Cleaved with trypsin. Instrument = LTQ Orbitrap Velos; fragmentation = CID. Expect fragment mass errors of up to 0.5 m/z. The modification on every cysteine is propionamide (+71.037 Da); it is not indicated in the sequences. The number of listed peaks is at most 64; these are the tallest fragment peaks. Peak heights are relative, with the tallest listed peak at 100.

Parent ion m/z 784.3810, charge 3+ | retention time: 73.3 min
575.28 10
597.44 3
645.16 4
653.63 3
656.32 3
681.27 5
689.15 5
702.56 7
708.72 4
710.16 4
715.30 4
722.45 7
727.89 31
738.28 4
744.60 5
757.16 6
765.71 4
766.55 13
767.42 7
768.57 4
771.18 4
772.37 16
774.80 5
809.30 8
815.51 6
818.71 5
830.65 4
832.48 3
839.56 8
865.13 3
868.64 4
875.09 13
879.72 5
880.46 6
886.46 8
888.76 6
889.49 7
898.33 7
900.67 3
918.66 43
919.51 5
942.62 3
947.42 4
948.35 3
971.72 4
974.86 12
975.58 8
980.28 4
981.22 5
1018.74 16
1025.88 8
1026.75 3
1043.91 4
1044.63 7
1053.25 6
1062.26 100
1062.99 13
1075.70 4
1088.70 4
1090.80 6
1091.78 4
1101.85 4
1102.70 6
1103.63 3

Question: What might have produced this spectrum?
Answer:
1. DISSLSAEELLDRLSM[Oxidation]PSSER (confidence 99%)

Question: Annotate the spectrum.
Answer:
  575.28 y5
  722.45 y6
  772.37 b14++
  809.30 y7
  875.09 y15++
  918.66 y16++
  974.86 y17++
  1018.74 y18++
  1062.26 y19++

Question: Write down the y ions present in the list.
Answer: y5, y6, y7, y15, y16, y17, y18 and y19.